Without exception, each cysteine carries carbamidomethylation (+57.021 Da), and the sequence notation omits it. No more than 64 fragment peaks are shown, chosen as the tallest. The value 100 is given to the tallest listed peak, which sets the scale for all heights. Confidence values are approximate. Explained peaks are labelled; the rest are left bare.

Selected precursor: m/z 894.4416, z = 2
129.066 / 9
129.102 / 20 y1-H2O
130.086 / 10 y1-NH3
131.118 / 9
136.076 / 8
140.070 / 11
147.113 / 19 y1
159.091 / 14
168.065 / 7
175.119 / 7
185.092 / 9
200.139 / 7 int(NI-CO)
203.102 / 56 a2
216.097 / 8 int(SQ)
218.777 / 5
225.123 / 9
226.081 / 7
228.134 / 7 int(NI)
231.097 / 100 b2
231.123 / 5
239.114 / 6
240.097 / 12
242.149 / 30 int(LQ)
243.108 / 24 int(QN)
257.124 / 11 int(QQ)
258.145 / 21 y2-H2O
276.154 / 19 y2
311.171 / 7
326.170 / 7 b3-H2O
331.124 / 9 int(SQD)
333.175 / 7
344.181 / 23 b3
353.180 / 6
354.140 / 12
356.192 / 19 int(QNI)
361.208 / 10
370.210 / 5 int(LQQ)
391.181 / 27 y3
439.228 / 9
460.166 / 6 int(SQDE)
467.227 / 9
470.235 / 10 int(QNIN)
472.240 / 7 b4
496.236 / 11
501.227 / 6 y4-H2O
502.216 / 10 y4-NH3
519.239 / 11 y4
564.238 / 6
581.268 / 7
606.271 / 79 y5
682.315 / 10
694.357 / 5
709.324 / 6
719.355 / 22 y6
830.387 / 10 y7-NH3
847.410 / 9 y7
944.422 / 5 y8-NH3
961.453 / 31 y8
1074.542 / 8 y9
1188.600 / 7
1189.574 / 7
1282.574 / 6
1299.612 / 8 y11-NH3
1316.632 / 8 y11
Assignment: TELQQNINQISQDEK [firm]
Mods: none; Elemental formula: C73H122N22O30; Theoretical neutral mass: 1786.8697 Da; Precursor mass error: -0.6 ppm; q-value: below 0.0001; Protein match: Exported protein (PMI1297, B4EVY8); Taxon: Proteus mirabilis; Observed mass: 1786.869 Da; Order taken from the database: T1-E2, Q5-N6

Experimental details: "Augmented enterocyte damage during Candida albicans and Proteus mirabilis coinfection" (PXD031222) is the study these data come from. Species in the dataset: Candida albicans and Proteus mirabilis HI4320. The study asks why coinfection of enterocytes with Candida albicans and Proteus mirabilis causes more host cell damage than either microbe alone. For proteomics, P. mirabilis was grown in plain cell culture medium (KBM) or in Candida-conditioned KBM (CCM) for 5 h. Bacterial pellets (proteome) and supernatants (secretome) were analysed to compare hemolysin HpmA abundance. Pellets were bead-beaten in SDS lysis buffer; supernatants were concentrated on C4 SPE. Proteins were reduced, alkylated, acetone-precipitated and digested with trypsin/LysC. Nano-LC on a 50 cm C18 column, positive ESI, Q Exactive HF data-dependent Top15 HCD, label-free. Proteins were subjected to digestion with trypsin. The mass spectrometer used for acquisition was Q Exactive HF.